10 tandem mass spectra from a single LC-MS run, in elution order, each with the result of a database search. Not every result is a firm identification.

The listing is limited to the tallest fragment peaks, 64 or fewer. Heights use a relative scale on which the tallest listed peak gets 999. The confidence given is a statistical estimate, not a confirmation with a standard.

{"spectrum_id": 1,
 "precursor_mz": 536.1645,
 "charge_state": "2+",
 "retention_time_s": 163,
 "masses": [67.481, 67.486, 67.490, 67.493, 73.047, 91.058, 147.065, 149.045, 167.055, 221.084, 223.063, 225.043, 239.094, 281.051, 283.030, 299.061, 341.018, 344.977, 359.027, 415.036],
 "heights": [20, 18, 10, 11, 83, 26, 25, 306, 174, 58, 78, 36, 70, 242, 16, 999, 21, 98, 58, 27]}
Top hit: none found
Neutral mass: 1070.314 Da

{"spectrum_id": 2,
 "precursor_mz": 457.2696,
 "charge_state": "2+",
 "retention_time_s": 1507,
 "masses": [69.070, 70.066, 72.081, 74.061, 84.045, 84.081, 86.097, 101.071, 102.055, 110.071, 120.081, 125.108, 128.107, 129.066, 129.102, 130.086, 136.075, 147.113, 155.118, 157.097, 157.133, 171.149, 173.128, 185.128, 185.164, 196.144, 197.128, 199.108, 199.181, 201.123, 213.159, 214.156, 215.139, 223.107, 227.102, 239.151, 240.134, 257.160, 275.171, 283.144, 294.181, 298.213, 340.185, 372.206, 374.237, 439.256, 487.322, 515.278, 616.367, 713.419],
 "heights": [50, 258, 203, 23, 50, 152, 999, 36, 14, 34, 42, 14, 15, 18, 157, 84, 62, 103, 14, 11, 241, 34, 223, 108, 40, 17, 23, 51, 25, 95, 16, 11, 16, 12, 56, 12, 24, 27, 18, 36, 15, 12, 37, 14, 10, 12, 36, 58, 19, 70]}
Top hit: ISPELVQK (confidence 90%)
PTMs: none; Molecular formula: C41H72N10O13; Species: Priestia megaterium; Neutral mass: 912.525 Da; Stretches of unproven order: I1-S2
Interpreted peaks:
- imm P, 70.066
- imm V, 72.081
- imm E-H2O, 84.045
- imm K-NH3, 84.081
- imm L/I, 86.097
- imm Q, 101.071
- imm E, 102.055
- y1-H2O, 129.102
- y1-NH3, 130.086
- y1, 147.113
- a2, 173.128
- int(LV-CO), 185.164
- int(PE-CO), 199.108
- b2, 201.123
- int(LV), 213.159
- int(PE), 227.102
- y2-H2O, 257.160
- y2, 275.171
- int(PEL), 340.185
- y3, 374.237
- int(PELV), 439.256
- y4, 487.322
- y5, 616.367
- y6, 713.419

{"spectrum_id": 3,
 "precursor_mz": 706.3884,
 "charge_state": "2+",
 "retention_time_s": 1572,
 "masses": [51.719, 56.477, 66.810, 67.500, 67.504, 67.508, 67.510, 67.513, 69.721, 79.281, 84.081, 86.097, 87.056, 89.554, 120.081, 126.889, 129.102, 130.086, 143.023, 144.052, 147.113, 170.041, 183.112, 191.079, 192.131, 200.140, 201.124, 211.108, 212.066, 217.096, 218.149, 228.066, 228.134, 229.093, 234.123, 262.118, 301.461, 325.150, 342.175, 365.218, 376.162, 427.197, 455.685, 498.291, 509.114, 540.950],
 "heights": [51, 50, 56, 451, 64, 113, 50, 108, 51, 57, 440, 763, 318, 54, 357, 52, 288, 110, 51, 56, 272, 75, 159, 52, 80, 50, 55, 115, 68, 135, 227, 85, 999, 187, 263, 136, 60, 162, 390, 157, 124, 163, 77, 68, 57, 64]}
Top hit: unknown
Neutral mass: 1410.762 Da

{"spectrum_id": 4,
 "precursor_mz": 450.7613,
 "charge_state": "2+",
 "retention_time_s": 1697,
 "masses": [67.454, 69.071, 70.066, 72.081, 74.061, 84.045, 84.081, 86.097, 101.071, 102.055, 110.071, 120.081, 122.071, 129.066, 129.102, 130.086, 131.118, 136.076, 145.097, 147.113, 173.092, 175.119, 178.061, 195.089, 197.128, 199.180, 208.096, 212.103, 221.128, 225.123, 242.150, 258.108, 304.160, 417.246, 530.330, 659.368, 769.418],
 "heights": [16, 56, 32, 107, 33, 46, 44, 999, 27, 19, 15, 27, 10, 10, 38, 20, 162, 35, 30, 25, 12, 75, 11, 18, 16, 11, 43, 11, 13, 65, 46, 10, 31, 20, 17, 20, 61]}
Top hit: IQELIER (confidence 80%)
Neutral mass: 899.508 Da
Interpreted peaks:
- imm E-H2O, 84.045
- imm L/I, 86.097
- imm Q, 101.071
- imm E, 102.055
- y1, 175.119
- b2-NH3, 225.123
- b2, 242.150
- int(QE), 258.108
- y2, 304.160
- y3, 417.246
- y4, 530.330
- y5, 659.368
- y6-H2O, 769.418

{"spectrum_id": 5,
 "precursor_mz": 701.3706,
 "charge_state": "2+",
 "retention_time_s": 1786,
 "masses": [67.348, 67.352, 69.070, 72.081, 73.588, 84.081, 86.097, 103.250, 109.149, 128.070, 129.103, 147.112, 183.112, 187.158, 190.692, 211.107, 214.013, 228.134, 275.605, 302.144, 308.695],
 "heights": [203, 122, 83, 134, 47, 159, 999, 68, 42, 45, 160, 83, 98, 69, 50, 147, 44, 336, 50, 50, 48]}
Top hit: no peptide assigned
Neutral mass: 1400.727 Da

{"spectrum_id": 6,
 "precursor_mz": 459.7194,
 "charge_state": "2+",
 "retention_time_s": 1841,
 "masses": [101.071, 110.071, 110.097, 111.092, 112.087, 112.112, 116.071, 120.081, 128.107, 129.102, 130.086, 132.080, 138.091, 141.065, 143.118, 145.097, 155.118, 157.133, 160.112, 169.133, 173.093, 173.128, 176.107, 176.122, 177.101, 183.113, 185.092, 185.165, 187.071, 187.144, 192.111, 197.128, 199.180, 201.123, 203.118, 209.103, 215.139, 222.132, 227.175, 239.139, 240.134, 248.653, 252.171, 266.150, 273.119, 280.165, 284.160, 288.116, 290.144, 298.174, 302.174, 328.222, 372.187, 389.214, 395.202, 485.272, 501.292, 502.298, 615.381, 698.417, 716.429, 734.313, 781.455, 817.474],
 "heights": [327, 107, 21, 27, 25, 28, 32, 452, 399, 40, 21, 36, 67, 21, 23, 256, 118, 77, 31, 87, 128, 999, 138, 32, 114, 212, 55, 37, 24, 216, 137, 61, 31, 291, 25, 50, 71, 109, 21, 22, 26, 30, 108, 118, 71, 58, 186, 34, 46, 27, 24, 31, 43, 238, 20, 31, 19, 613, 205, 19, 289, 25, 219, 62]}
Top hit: no peptide assigned
Neutral mass: 917.424 Da

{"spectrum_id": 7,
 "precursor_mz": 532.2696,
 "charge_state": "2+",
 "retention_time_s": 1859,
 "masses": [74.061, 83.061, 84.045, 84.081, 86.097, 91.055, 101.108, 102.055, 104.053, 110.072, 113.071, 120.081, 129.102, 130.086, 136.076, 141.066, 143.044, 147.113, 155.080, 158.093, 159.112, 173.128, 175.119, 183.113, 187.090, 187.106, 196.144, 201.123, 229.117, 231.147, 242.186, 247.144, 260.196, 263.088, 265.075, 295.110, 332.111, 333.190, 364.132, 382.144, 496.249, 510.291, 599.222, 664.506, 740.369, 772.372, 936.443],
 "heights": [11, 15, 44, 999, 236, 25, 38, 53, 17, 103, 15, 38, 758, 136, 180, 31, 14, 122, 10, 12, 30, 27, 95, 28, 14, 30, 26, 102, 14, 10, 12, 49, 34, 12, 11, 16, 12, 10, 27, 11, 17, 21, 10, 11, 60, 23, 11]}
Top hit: KYMMSYLK (confidence 80%)
Neutral mass: 1062.525 Da
Interpreted peaks:
- imm K-NH3, 84.081
- imm L/I, 86.097
- a1, 101.108
- imm M, 104.053
- y1-H2O, 129.102
- y1-NH3, 130.086
- imm Y, 136.076
- y1, 147.113
- y2-H2O, 242.186
- y2, 260.196
- int(MSY-H2O), 364.132
- int(MSY), 382.144
- y4, 510.291
- y6, 772.372

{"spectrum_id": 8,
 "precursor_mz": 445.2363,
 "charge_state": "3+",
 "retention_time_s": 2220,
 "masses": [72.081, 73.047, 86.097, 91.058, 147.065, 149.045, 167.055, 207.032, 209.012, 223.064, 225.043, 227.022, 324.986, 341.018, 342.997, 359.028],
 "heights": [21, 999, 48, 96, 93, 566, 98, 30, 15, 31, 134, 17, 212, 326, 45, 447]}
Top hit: unidentified
Neutral mass: 1332.687 Da

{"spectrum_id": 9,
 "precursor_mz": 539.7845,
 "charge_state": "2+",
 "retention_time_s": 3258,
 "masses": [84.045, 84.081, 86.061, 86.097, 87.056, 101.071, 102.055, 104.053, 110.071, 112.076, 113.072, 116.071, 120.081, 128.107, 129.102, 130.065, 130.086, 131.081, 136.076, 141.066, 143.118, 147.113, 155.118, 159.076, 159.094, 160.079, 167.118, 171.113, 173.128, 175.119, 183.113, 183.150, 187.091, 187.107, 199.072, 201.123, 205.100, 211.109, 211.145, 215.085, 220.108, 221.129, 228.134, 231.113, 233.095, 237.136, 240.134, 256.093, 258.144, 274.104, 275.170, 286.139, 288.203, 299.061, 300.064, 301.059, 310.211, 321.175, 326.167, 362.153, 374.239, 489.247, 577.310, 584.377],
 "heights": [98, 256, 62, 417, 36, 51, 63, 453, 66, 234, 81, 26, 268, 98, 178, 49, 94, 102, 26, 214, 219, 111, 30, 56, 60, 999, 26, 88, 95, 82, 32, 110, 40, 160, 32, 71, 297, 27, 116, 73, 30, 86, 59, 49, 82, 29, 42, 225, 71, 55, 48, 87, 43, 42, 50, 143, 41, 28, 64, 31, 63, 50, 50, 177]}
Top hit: MTFDPIVQK (confidence 80%)
Neutral mass: 1077.554 Da
Interpreted peaks:
- imm Q-NH3, 84.045
- imm K-NH3, 84.081
- imm L/I, 86.097
- imm Q, 101.071
- imm M, 104.053
- imm F, 120.081
- y1-H2O, 129.102
- y1-NH3, 130.086
- y1, 147.113
- a2, 205.100
- b2-H2O, 215.085
- b2, 233.095
- y2-NH3, 258.144
- y2, 275.170
- int(PIV), 310.211
- b3-H2O, 362.153
- y3, 374.239
- y5, 584.377

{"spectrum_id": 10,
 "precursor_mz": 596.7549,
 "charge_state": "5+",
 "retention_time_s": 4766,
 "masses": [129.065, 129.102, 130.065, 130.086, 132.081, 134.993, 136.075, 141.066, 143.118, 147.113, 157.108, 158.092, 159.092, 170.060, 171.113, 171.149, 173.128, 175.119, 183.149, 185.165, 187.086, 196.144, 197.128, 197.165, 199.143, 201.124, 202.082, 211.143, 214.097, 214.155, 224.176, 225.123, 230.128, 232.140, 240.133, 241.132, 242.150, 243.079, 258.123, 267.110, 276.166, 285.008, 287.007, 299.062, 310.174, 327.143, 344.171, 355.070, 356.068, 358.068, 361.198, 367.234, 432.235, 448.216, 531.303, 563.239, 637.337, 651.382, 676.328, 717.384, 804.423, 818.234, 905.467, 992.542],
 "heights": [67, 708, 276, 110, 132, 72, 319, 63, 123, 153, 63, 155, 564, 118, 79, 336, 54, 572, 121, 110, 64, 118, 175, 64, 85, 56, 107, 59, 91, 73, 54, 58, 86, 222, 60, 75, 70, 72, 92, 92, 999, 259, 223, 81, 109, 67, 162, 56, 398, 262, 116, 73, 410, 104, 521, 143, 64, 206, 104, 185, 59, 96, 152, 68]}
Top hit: no confident match
Neutral mass: 2978.738 Da

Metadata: Source organism: Priestia megaterium NBRC 15308 = ATCC 14581. The study examines the expression of two isoleucyl-tRNA synthetase genes (ileS1, constitutive; ileS2, stress-induced and conferring mupirocin resistance) in Priestia megaterium. Cells were grown under control conditions and with mupirocin, and their proteomes were analysed. The sample: strain: NBRC 15308 (ATCC 14581). Digestion enzyme: trypsin. Source instrument: Q Exactive.